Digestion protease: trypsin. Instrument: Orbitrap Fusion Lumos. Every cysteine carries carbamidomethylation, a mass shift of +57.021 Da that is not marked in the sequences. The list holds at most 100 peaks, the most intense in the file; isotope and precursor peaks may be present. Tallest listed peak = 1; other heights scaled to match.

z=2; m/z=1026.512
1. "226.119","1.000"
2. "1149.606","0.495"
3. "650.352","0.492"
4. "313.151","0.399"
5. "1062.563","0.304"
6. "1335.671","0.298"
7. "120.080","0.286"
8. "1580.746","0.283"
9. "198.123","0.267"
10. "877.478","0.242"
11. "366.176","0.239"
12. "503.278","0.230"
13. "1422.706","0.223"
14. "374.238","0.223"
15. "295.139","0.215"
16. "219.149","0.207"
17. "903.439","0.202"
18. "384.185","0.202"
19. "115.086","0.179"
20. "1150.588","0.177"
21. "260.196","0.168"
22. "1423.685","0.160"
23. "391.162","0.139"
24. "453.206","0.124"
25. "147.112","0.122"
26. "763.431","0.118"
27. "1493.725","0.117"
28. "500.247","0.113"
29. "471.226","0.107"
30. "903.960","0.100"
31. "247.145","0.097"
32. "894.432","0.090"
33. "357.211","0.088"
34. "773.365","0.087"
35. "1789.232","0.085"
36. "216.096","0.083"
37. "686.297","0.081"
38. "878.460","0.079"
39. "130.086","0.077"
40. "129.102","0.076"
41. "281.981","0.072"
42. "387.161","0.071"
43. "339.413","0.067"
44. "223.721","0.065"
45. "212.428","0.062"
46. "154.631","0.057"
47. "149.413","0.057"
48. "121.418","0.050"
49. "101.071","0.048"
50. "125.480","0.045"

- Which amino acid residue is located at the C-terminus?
  Lysine, K.

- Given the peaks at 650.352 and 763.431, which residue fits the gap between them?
  The spacing comes out at 113.079. That corresponds to leucine or isoleucine (L/I), residue mass 113.084.

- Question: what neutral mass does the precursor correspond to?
  2051.009 Da = 2 × (m/z − 1.00728).

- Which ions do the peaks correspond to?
  - int(PQ), 226.119
- y10, 1149.606
- y5, 650.352
- int(PQS), 313.151
- y9, 1062.563
- y11, 1335.671
- immonium F, 120.080
- y14, 1580.746
- int(PQ-CO), 198.123
- y7, 877.478
- y4, 503.278
- y12, 1422.706
- y3, 374.238
- int(PQS-H2O), 295.139
- a2, 219.149
- b8, 903.439
- int(PQSA), 384.185
- y2, 260.196
- int(FEN), 391.162
- y1, 147.112
- y6, 763.431
- y13, 1493.725
- b2, 247.145
- y16-H2O(2+), 894.432
- y3-NH3, 357.211
- int(QS), 216.096
- y1-NH3, 130.086
- y1-H2O, 129.102
- int(SGQN), 387.161
- immonium Q, 101.071

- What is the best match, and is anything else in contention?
  VFPQSASWSGQNIFENIK
Match confidence: confident, 99%

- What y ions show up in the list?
  y1, y2, y3, y4, y5, y6, y7, y9, y10, y11, y12, y13 and y14.